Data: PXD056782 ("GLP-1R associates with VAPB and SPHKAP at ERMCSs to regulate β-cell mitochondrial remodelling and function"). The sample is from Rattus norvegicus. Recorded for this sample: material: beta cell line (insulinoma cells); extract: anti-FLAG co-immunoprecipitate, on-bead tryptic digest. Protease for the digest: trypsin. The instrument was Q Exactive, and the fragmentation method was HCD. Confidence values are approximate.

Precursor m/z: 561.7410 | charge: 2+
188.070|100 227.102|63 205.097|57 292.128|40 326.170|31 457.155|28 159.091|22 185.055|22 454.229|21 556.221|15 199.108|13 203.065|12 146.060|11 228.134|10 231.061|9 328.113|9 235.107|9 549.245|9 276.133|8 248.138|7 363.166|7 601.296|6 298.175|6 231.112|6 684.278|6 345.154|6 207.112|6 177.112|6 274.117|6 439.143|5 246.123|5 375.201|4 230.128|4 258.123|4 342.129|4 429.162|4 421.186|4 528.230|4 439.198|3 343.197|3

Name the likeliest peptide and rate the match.
DDPEVQFSW
Posterior probability: 0.99

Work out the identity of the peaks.
205.097,y1+
292.128,y2+
326.170,int(PEV)
457.155,b4+
159.091,imm(W)
454.229,int(PEVQ)
556.221,b5+
203.065,a2+
231.061,b2+
328.113,b3+
549.245,y4-H2O+
363.166,int(QFS)
601.296,int(PEVQF)
684.278,b6+
345.154,int(QFS-H2O)
274.117,y2-H2O+
439.143,b4-H2O+
375.201,int(VQF)
342.129,int(DPE)
429.162,a4+
421.186,y3-H2O+
528.230,a5+
439.198,y3+

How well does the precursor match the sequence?
By calculation the m/z is 561.7406, which means an error of +0.8 ppm.

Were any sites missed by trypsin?
No.

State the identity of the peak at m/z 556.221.
m/z 556.221 is identified as b5+, representing the first 5 residues (DDPEV), charge 1+.

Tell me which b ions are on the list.
b2, b3, b4, b5 and b6.